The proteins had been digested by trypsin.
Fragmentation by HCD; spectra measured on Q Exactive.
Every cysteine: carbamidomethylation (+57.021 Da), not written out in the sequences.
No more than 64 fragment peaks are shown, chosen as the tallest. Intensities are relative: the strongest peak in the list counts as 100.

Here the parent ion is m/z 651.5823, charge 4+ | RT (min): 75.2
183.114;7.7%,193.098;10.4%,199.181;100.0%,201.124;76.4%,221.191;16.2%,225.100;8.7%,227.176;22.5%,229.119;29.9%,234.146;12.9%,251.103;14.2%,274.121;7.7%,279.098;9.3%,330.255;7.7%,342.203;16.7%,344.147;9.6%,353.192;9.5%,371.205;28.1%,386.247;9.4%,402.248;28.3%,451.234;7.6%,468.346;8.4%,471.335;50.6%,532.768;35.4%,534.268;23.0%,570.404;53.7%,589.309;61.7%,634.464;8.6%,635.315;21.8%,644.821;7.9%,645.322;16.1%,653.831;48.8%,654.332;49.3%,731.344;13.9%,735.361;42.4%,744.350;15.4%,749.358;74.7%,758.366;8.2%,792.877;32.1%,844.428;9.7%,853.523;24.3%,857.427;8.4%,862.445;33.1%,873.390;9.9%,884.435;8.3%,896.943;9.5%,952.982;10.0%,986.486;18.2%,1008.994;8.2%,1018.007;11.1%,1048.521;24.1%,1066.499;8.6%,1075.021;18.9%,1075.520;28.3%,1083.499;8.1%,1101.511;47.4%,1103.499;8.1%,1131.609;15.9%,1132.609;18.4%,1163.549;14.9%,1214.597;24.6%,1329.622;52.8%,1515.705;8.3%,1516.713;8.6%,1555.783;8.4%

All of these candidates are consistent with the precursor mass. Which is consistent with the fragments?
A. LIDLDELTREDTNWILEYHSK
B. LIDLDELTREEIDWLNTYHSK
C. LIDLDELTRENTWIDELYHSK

B

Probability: 99%
Annotation: 199.18 is a2+, 749.36 is y6+, 862.45 is y7+, 1075.52 is y17++ isotope, 371.21 is y3+, 1048.52 is y8+, 534.27 is y4+, 227.18 is b2+, 635.32 is y5+, 1075.02 is y17++, 342.20 is b3+, 1163.55 is y9+, 731.34 is y6-H2O+, 234.15 is y2+, 952.98 is y15++, 844.43 is y7-H2O+, 344.15 is internal DLD, 353.19 is y3-H2O+, 1066.50 is y17-NH3++, 1516.71 is y12-H2O+, 1555.78 is b13+, 1008.99 is y16-NH3++